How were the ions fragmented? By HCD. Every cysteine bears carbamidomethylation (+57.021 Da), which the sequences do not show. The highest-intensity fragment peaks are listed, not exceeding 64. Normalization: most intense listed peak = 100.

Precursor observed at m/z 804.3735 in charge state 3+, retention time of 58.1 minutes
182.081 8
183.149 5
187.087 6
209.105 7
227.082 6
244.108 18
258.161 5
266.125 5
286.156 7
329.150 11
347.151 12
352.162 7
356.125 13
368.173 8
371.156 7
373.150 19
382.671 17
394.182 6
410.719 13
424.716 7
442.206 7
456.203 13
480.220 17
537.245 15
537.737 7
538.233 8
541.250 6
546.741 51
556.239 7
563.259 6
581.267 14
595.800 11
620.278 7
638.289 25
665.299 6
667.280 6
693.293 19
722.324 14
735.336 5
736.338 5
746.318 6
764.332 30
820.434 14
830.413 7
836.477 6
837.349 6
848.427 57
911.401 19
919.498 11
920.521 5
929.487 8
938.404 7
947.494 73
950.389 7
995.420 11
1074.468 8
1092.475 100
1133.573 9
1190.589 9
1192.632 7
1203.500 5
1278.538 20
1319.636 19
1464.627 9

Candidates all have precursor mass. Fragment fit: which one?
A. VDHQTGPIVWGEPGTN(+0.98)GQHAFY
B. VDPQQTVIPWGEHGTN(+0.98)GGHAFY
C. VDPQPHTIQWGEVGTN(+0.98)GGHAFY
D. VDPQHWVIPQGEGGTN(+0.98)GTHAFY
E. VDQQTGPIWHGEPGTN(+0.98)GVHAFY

The answer is VDHQTGPIVWGEPGTN(+0.98)GQHAFY, option A. Match counts for b and y ions: 25 for A, 3 for B, 3 for C, 6 for D and 3 for E.

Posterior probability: 99%
Peak identities:
y1: 182.081
internal HA: 209.105
internal WG: 244.108
internal VW-CO: 258.161
internal HQ: 266.125
internal VW: 286.156
y2: 329.150
b3: 352.162
b7++: 368.173
internal PGTN(+0.98): 371.156
internal WGE: 373.150
internal GQHA: 394.182
b8++: 424.716
b4: 480.220
y4: 537.245
y10-H2O++: 537.737
y10++: 546.741
internal PGTN(+0.98)GQ: 556.239
b5-H2O: 563.259
b5: 581.267
b11++: 595.800
b6-H2O: 620.278
b6: 638.289
y5: 665.299
y6: 722.324
b7: 735.336
a8: 820.434
b8-H2O: 830.413
y7: 837.349
b8: 848.427
a9: 919.498
b9-H2O: 929.487
y8: 938.404
b9: 947.494
y9: 995.420
y10-H2O: 1074.468
y10: 1092.475
b10: 1133.573
b11: 1190.589
y11-H2O: 1203.500
y12: 1278.538
b12: 1319.636
y13: 1464.627